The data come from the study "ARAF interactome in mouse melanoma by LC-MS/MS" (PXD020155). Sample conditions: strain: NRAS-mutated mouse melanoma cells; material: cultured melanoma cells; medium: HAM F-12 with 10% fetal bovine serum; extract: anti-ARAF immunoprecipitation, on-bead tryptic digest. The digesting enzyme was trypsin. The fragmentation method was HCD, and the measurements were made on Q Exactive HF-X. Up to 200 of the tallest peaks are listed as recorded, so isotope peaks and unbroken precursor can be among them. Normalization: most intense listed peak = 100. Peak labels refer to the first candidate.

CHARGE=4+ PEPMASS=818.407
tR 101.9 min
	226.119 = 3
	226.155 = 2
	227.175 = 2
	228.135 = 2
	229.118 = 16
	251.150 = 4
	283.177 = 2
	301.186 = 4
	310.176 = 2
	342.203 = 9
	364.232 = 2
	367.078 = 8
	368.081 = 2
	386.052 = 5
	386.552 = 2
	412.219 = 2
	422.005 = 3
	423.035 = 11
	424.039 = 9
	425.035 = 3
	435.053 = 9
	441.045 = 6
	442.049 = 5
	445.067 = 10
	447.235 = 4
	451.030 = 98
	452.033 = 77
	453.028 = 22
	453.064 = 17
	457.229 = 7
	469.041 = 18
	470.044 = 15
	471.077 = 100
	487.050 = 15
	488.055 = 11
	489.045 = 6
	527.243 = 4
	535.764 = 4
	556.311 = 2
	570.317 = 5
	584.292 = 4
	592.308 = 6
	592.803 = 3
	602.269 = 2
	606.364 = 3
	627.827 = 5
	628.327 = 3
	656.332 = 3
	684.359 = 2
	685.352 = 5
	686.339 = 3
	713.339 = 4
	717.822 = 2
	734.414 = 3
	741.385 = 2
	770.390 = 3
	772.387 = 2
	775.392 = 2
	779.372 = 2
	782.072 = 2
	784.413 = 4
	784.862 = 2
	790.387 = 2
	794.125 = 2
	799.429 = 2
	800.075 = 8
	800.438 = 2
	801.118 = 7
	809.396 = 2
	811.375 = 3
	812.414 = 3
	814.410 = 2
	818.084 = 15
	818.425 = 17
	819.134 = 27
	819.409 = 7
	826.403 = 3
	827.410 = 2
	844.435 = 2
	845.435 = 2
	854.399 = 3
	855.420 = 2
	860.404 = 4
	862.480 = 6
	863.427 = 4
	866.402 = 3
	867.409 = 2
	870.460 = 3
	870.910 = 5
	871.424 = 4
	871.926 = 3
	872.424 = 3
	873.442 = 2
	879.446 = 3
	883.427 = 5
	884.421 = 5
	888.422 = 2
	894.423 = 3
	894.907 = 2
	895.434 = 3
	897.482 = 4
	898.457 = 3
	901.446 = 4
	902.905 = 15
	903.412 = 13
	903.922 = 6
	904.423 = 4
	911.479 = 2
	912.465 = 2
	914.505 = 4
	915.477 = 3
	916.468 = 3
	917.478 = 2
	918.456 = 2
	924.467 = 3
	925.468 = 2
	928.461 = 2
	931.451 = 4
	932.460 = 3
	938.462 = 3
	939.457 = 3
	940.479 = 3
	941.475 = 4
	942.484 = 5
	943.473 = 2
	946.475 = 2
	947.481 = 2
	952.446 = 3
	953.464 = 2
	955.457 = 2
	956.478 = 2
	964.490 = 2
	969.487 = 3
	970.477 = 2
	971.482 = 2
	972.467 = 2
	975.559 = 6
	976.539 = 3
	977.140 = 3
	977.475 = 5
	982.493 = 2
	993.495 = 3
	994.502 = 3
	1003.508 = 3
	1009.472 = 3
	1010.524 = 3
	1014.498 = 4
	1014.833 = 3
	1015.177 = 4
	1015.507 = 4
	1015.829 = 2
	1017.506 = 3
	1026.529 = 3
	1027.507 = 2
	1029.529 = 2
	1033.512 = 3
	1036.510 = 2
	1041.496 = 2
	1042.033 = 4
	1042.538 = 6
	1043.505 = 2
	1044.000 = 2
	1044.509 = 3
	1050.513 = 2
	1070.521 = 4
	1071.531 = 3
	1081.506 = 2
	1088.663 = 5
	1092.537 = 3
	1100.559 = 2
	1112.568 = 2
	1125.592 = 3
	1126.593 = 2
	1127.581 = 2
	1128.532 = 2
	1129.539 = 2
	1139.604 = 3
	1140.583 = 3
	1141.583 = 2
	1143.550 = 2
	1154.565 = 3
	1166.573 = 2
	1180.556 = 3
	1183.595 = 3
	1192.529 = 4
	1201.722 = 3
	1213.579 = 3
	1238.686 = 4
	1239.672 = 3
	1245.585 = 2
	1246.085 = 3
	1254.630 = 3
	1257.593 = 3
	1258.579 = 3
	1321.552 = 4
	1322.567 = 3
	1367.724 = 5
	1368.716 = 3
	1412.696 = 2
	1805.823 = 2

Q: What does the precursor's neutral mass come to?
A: Taking the proton mass 1.00728 off the m/z and then multiplying by 4 gives 3269.599 Da.

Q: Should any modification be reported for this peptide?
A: The answer is yes: oxidation on M20.

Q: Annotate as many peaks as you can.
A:
229.12 b2+
310.18 y2+
342.20 b3+
447.24 y3+
457.23 b4+
570.32 b5+
584.29 y4+
602.27 y14+++
713.34 y5+
717.82 y11++
854.40 y13++
860.40 y6+
863.43 y21+++
870.91 y14-CH4SO++
902.91 y14++
903.41 y14++ isotope
903.92 y14++ 2nd isotope
904.42 y14++ 3rd isotope
931.45 y7+
932.46 y7+ isotope
952.45 y15++
977.14 y24+++
977.48 y24+++ isotope
1180.56 y19++
1192.53 y9+
1238.69 b11+
1321.55 y10+
1367.72 b12+
1368.72 b12+ isotope
1412.70 b24++

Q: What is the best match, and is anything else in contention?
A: DLLDLLVEAKQEVPSWLENM[Oxidation]AFEHHYK
Estimated confidence: very high
Apparently also in the isolation window: AALSSQQQQQLALLLQQFQALK, 3+, precursor 819.13. Ions: y5+ 606.36, y6+ 734.41, b8+ 814.41, y7+ 862.48, y8+ 975.56, b10+ 1070.52, y10+ 1201.72